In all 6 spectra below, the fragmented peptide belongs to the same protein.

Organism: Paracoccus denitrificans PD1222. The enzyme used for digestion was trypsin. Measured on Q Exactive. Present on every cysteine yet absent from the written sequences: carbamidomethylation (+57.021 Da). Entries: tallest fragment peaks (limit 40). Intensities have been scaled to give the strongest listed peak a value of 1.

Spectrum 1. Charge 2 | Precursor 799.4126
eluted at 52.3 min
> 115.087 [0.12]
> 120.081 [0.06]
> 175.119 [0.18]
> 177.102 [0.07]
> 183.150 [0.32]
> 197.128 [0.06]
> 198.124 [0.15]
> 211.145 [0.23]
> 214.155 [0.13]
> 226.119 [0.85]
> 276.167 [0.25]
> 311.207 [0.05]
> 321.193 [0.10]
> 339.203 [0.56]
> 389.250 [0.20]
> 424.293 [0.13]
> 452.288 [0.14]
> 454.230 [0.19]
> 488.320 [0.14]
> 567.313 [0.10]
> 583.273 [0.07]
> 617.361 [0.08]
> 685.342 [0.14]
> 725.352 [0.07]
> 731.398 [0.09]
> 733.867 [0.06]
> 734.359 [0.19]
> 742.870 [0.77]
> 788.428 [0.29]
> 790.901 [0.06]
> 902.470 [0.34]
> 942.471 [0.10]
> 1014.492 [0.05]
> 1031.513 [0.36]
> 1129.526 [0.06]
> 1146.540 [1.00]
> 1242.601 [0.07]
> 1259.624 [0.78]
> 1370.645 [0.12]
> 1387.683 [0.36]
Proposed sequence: LPQIDENGNEVITR
Est. probability: 99%
Fragment ions:
y1+	175.119
a2+	183.150
int(PQ-CO)	198.124
b2+	211.145
int(PQ)	226.119
y2+	276.167
a3+	311.207
b3-H2O+	321.193
b3+	339.203
y3+	389.250
a4+	424.293
b4+	452.288
int(PQID)	454.230
y4+	488.320
b5+	567.313
int(PQIDE)	583.273
y5+	617.361
y12-H2O++	685.342
y13-H2O++	733.867
y13-NH3++	734.359
y13++	742.870
y7+	788.428
p-NH3++	790.901
y8+	902.470
y9-NH3+	1014.492
y9+	1031.513
y10+	1146.540
y11-NH3+	1242.601
y11+	1259.624
y12-NH3+	1370.645
y12+	1387.683

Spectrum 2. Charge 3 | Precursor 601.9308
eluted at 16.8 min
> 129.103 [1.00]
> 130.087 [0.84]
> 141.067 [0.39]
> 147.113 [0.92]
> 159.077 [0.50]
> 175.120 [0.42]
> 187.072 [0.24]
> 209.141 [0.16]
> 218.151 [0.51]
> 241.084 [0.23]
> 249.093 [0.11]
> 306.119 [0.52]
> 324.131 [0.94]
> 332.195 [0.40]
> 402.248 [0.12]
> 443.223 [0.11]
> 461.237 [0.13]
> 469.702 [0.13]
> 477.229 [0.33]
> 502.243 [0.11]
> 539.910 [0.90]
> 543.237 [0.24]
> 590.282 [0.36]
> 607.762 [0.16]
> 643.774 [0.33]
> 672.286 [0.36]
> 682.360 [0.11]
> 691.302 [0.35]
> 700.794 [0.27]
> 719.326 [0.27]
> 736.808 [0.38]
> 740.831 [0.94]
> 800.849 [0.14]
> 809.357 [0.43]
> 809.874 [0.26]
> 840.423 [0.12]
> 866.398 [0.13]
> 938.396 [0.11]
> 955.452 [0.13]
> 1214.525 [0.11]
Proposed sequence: GEHVDRDEFEEENAK
Est. probability: 99%
Fragment ions:
y1-H2O+	129.103
y1-NH3+	130.087
y1+	147.113
a2+	159.077
b2+	187.072
y2+	218.151
b3-H2O+	306.119
b3+	324.131
y3+	332.195
y4-H2O+	443.223
y4+	461.237
b8++	469.702
y13+++	539.910
b9++	543.237
y5+	590.282
b10++	607.762
b11++	672.286
y11++	691.302
y6+	719.326
b12++	736.808
y12++	740.831
y13-NH3++	800.849
b7+	809.357
y7+	866.398
b8+	938.396
b10+	1214.525

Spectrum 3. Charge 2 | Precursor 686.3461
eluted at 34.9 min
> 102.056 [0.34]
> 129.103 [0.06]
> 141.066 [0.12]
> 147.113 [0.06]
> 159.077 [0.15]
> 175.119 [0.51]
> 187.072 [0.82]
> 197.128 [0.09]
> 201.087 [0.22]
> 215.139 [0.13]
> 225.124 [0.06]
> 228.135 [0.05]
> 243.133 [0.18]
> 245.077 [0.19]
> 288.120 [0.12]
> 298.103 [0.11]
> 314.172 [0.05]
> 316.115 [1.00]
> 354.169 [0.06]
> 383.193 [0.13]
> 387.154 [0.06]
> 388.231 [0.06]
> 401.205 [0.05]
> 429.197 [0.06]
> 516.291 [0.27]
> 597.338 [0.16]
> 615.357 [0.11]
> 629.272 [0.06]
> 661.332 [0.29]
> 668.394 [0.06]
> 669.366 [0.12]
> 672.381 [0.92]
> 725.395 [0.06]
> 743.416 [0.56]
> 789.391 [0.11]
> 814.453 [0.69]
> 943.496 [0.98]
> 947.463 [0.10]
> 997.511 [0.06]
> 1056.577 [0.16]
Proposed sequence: ADEIEAAGVQNVR
Est. probability: 99%
Fragment ions:
imm E	102.056
a2+	159.077
y1+	175.119
b2+	187.072
int(EA)	201.087
int(EI-CO)	215.139
int(EI-H2O)	225.124
int(VQ)	228.135
int(EI)	243.133
int(DE)	245.077
a3+	288.120
b3-H2O+	298.103
int(IEA)	314.172
b3+	316.115
y3+	388.231
a4+	401.205
b4+	429.197
y4+	516.291
y5+	615.357
b6+	629.272
y6+	672.381
y7+	743.416
y8+	814.453
y9+	943.496
y10+	1056.577

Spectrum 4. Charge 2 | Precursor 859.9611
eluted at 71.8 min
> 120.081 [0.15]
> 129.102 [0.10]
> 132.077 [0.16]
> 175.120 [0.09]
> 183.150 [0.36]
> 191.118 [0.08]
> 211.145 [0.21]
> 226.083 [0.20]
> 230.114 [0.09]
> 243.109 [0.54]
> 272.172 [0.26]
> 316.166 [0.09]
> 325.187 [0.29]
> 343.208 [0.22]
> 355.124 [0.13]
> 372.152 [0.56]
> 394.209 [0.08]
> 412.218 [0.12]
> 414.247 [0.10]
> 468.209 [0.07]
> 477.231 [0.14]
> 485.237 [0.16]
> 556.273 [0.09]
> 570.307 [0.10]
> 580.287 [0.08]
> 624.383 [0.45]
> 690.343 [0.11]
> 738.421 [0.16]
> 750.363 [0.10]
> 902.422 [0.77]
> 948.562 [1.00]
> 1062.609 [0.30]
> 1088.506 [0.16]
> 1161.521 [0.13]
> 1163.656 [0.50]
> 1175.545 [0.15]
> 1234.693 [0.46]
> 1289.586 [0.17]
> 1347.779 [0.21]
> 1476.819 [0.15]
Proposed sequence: NQELATNPLNPLAAPR
Est. probability: 99%
Fragment ions:
y1+	175.120
int(PL-CO)	183.150
int(PL)	211.145
b2-NH3+	226.083
b2+	243.109
y2+	272.172
int(NPL)	325.187
y3+	343.208
b3-NH3+	355.124
b3+	372.152
y4+	414.247
b4-NH3+	468.209
b4+	485.237
b5+	556.273
y6+	624.383
y7+	738.421
y9+	948.562
y10+	1062.609
y11+	1163.656
y12+	1234.693
y13+	1347.779
y14+	1476.819

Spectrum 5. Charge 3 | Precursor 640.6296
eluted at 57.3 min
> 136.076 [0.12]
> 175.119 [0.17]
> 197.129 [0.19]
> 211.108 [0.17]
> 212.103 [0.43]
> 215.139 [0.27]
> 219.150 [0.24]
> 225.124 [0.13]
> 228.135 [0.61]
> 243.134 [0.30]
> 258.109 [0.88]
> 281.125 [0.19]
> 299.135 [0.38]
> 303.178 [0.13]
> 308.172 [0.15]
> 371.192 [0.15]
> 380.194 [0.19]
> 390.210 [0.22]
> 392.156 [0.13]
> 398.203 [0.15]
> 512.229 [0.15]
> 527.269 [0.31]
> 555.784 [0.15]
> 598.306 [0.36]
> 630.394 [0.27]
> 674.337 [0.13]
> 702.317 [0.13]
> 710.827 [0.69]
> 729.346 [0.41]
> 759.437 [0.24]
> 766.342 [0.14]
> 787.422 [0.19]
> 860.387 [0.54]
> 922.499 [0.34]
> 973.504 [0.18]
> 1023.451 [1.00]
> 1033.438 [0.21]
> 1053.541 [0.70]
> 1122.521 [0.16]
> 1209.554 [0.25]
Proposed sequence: GAELEPNSVYMMAHSGAR
Est. probability: 99%
Fragment ions:
imm Y	136.076
y1+	175.119
int(PN)	212.103
int(EL-CO)	215.139
int(EL-H2O)	225.124
int(EL)	243.134
b3+	258.109
int(PNS-H2O)	281.125
int(PNS)	299.135
y3+	303.178
b4+	371.192
y4+	390.210
int(PNSV)	398.203
y9++	512.229
y5+	527.269
y6+	598.306
y13-NH3++	702.317
y13++	710.827
y7+	729.346
y14-H2O++	766.342
y8+	860.387
y9+	1023.451
y10+	1122.521
y11+	1209.554
Looks chimeric with: VQMYEGVVISR/2 at m/z 640.84, with b2+ 228.135, y6+ 630.394, y7+ 759.437, y8+ 922.499, y9+ 1053.541

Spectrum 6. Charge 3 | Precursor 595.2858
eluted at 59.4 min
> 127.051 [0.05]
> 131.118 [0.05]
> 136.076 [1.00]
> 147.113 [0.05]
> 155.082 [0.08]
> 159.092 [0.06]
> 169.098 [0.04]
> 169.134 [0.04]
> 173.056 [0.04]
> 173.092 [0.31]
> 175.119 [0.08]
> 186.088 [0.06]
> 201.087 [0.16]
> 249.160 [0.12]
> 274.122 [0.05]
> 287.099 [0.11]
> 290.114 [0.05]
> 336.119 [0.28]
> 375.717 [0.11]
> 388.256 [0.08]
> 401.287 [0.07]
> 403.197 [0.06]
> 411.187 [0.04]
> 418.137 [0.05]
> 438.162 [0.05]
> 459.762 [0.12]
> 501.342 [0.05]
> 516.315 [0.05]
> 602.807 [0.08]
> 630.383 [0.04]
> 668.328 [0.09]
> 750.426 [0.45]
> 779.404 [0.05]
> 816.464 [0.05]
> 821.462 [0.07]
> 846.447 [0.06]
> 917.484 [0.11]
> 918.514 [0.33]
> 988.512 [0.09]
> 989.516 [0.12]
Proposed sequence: GDYIMDGNPAPHDILR
Est. probability: 99%
Fragment ions:
imm Y	136.076
int(PA)	169.098
b2+	173.056
y1+	175.119
int(DGN)	287.099
b3+	336.119
y6++	375.717
y3+	401.287
int(MDGN)	418.137
y8++	459.762
y4+	516.315
y11++	602.807
y12++	668.328
y6+	750.426
y7+	821.462
y8+	918.514
Looks chimeric with: AEGDWEILQK/2 at m/z 594.80, with y1+ 147.113, b2+ 201.087, y3+ 388.256, y4+ 501.342, y5+ 630.383, y6+ 816.464, y8+ 988.512

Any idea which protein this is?
DNA-directed RNA polymerase subunit beta' (rpoC, A1B017).

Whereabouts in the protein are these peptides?
NQELATNPLNPLAAPR (2-17), LPQIDENGNEVITR (555-568), GAELEPNSVYMMAHSGAR (711-728), ADEIEAAGVQNVR (866-878), GDYIMDGNPAPHDILR (1202-1217), GEHVDRDEFEEENAK (1272-1286).

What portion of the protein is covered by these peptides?
Residues covered: 92; residues in the protein: 1402; coverage: 7%.